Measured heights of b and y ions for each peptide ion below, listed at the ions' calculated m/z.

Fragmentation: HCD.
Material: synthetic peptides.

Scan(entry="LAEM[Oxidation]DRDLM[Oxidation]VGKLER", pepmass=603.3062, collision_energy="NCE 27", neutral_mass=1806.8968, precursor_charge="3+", mass=[175.119,185.128,301.685,304.162,314.171,351.219,417.246,424.184,424.737,480.726,481.279,545.341,554.244,602.362,616.843,674.356,701.430,747.874,812.395,817.400,847.361,847.914,960.445,1107.481,1206.549], i=[132,334,91,28,59,89,133,73,88,78,251,89,281,545,114,125,299,276,1000,93,195,871,131,86,23], ion=["y1","b2","y5^2","y2","b3","y6^2","y3","b7^2","y7^2","b8^2","y8^2","y4","b9^2","y5","y10^2","y11^2","y6","y12^2","y13^2","b14^2","b7","y14^2","b8","b9","b10"])

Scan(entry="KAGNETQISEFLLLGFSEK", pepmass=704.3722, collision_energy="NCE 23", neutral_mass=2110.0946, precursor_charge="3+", mass=[147.113,200.139,276.155,284.142,363.187,397.226,453.768,465.238,510.256,527.303,529.759,567.277,591.824,603.293,635.340,659.836,680.361,716.378,729.353,772.920,793.445,801.430,842.437,906.529,1053.598,1058.511,1205.580], i=[95,28,61,41,154,104,45,66,203,58,98,1000,50,315,84,312,640,380,108,177,482,54,126,255,152,110,88], ion=["y1","b2","y2","y5^2","y3","y7^2","y8^2","b9^2","y4","y9^2","b10^2","y5","y10^2","b11^2","y11^2","b12^2","y6","b13^2","b7","b14^2","y7","b15^2","b8","y8","y9","b10","b11"])

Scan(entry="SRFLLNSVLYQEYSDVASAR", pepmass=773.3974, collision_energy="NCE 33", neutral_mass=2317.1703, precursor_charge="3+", mass=[175.119,246.156,333.188,353.180,404.225,409.730,459.264,503.294,504.293,597.338,617.377,618.321,705.353,725.888,731.420,818.452,868.416,917.520,993.502,997.458,1030.604,1125.517,1193.668,1288.580,1401.664], i=[326,120,259,63,379,163,108,555,213,59,157,319,932,102,137,501,1000,926,106,915,976,504,193,370,160], ion=["y1","y2","y3","y7^2","y4","b7^2","b8^2","y5","b4","b10^2","b5","y6","y7","b12^2","b6","b7","y8","b8","b17^2","y9","b9","y10","b10","y11","y12"])

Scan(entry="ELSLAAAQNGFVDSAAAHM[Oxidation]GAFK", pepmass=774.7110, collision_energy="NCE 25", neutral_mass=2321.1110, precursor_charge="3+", mass=[147.113,243.134,294.181,330.166,443.250,514.287,585.324,656.361,684.324,706.334,712.835,769.856,777.371,833.886,848.408,869.404,904.923,919.445,940.441,996.983,1006.477,1040.500,1121.504], i=[95,252,35,191,49,117,50,41,45,70,117,217,57,342,56,729,1000,44,802,166,61,394,76], ion=["y1","b2","y2","b3","b4","b5","b6","b7","y13^2","y6","y14^2","y15^2","y7","y16^2","y8","y17^2","y18^2","y9","y19^2","y20^2","y10","y21^2","y11"])

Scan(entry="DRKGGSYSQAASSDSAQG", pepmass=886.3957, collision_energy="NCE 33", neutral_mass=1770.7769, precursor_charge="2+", mass=[204.098,525.752,561.270,705.816,749.332,764.369,848.880,979.459,1050.496,1121.533,1208.565,1410.624,1568.694], i=[755,323,251,708,400,444,258,653,693,1000,347,551,290], ion=["y2","b10^2","b11^2","b14^2","b15^2","b7","b17^2","b9","b10","b11","b12","b14","b16"])

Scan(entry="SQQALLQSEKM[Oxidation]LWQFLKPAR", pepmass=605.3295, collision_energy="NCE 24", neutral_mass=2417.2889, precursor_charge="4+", mass=[172.108,175.119,216.098,236.156,292.698,343.209,344.156,366.232,415.194,430.261,471.304,478.608,523.301,528.278,550.633,584.388,593.319,631.013,641.362,653.360,668.708,692.387,717.408,731.456,735.073,825.445,859.515,889.475,946.017], i=[8,7,449,6,7,29,69,8,44,6,13,12,18,20,27,9,50,130,10,19,171,487,9,26,1000,23,12,24,23], ion=["y3^2","y1","b2","y4^2","y5^2","y3","b3","y6^2","b4","y7^2","y4","y11^3","y8^2","b5","y13^3","y5","y14^3","y15^3","b6","y10^2","y16^3","y17^3","y11^2","y6","y18^3","y13^2","y7","y14^2","y15^2"])

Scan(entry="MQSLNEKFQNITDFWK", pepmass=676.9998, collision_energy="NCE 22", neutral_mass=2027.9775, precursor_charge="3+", mass=[147.113,260.106,333.192,347.138,460.222,480.261,489.739,553.769,595.287,599.798,610.790,663.846,667.332,696.335,728.367,775.369,785.388,809.419,841.930,885.446,923.462,949.476,1051.521], i=[14,288,6,46,6,27,4,22,16,7,20,28,40,113,21,20,106,15,112,1000,44,122,7], ion=["y1","b2","y2","b3","b4","y3","b8^2","b9^2","y4","y9^2","b10^2","y10^2","b11^2","y5","y11^2","b13^2","y12^2","y6","y13^2","y14^2","y7","y15^2","y8"])

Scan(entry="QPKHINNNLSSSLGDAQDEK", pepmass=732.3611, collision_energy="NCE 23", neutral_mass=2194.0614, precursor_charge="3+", mass=[147.113,276.155,391.182,438.209,473.746,519.241,525.241,530.288,573.804,590.278,617.320,660.836,705.305,717.378,745.889,762.326,875.411,960.464,962.443,1049.475,1136.507,1249.591], i=[28,95,70,59,69,31,38,280,131,136,39,104,152,293,65,1000,236,34,221,359,560,65], ion=["y1","y2","y3","y8^2","b8^2","y4","y10^2","b9^2","b10^2","y5","b11^2","b12^2","y6","b13^2","b14^2","y7","y8","b18^2","y9","y10","y11","y12"])

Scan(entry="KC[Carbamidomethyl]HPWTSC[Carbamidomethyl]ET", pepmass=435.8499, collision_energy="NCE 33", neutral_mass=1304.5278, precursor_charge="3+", mass=[120.066,289.133,355.166,405.689,426.192,449.205,523.245,529.221,709.324,897.404], i=[1000,59,91,120,376,123,25,29,60,31], ion=["y1","b2","b5^2","b6^2","b3","b7^2","b4","b8^2","b5","b7"])

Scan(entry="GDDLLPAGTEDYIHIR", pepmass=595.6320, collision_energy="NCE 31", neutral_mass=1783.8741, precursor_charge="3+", mass=[173.056,175.119,288.083,288.203,401.167,425.262,514.251,538.346,552.278,587.796,636.323,692.865,701.409,816.436,945.479,1046.526,1103.548,1174.585,1271.638], i=[78,237,346,118,228,136,71,66,135,128,1000,140,182,115,167,59,342,217,48], ion=["b2","y1","b3","y2","b4","y3","b5","y4","y9^2","y10^2","y11^2","y12^2","y5","y6","y7","y8","y9","y10","y11"])